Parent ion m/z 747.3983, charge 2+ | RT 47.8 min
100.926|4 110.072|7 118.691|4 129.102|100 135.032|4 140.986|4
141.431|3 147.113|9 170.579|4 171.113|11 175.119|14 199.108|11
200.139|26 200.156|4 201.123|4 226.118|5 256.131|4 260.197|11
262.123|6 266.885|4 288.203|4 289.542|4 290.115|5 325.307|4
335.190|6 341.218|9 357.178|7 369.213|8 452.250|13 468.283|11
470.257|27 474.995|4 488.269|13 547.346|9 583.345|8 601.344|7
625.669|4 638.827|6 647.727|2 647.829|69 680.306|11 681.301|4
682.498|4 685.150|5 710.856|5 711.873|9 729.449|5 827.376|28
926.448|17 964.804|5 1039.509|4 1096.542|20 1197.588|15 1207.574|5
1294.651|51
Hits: {"AKPTGLVFTEDSTK": "almost certain"}
Precursor error: +3.2 ppm
Cleavages seen: 9 of 13
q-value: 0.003
Species: Marchantia polymorpha
Neutral mass: 1492.782 Da
Order not shown by the fragments: G5-L6, T9-D11, S12-T13
Annotation:
147.113 y1
335.190 y3
680.306 y6
827.376 y7
926.448 y8
1096.542 y10
1197.588 y11
1294.651 y12
647.829 y12++
711.873 y13++
200.139 b2
129.102 y1-H2O
638.827 y12-H2O++
171.113 int. GL
199.108 int. PT
256.131 int. PTG
369.213 int. PTGL
468.283 int. PTGLV

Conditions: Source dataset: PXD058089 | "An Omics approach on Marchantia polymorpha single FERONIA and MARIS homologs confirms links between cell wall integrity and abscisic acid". Origin (species): Marchantia polymorpha. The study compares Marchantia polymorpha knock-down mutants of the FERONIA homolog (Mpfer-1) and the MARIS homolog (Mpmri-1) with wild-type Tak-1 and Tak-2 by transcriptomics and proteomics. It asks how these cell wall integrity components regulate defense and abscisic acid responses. Sample conditions: run type: fraction series; material: thallus with rhizoids; pooled conditions: Tak-1, Tak-2, Mpfer-1, Mpmri-1; extract: strong cation exchange fractionation; fraction: SCX fraction 7. For digestion, trypsin was used. Acquisition details: instrument Q Exactive Plus, fragmentation HCD.